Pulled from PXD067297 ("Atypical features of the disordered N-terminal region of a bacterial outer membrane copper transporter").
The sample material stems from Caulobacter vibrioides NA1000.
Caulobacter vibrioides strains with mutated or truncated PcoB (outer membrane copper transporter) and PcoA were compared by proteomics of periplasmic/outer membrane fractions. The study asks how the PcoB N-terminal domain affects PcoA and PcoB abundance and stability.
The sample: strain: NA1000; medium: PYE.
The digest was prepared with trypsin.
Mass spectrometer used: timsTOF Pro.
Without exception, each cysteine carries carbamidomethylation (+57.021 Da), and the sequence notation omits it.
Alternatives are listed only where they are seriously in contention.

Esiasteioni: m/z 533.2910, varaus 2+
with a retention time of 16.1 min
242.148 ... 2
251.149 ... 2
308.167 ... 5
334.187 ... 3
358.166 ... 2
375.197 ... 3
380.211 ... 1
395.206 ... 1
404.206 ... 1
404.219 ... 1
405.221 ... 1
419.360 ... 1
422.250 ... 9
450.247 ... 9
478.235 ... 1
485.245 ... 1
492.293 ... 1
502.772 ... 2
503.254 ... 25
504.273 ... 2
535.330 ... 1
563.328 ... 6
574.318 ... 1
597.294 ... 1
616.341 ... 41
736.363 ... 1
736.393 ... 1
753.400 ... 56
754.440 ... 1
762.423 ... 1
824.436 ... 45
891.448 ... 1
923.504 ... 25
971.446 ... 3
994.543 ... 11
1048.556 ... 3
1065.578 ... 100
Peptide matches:
1. AAVAHIQAER | secure
PTMs: none
Intensity explained: 92%
Protein: AcrR-family transcriptional regulator (CCNA_03453, A0A0H3CD48)
Position in protein: 65-74
Organism: Caulobacter vibrioides
Peptide ends: one end was not made by the enzyme
Matched peaks:
375.197	y3 +AER
503.254	y4 +Q
616.341	y5 +I
753.400	y6 +H
824.436	y7 +A
923.504	y8 +V
994.543	y9 +A
242.148	b3 +AAV
450.247	b5 +AH
563.328	b6 +I
762.423	b8 +QA
358.166	y3-NH3
485.245	y4-H2O
736.363	y6-NH3
404.206	y7-NH3++
422.250	a5
535.330	a6
1065.578	precursor
251.149	internal HI